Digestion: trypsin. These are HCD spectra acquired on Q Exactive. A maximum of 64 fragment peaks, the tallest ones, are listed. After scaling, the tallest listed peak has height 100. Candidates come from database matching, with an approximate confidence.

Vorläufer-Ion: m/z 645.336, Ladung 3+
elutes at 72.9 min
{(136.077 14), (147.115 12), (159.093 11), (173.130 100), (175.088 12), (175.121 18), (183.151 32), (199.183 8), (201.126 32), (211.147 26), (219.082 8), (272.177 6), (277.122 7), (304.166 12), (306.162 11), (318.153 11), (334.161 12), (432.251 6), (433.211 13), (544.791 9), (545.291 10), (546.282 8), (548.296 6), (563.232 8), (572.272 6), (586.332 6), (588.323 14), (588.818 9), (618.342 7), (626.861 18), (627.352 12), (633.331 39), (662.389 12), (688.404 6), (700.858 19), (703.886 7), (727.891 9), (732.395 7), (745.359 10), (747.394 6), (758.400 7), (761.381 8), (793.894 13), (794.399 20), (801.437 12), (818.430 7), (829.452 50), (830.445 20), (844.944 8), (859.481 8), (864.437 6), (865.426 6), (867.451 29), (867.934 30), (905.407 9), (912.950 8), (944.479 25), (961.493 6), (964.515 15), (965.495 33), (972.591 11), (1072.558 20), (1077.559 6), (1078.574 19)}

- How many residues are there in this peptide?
  16 residues in total.

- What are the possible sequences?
  SIFWNDVKDPVSIEER (secure, 99%)

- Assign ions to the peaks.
  175.12 y1, 304.17 y2, 433.21 y3, 546.28 y4, 633.33 y5, 732.40 y6, 829.45 y7, 944.48 y8, 1072.56 y9, 586.33 y10²⁺, 700.86 y12²⁺, 793.89 y13²⁺, 867.45 y14²⁺, 201.13 b2, 173.13 a2, 563.23 int. FWND, 159.09 imm(W), 794.40 y13²⁺ isotope

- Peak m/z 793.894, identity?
  The signal at m/z 793.894 corresponds to y13²⁺, namely the last 13 residues (WNDVKDPVSIEER), charge 2+.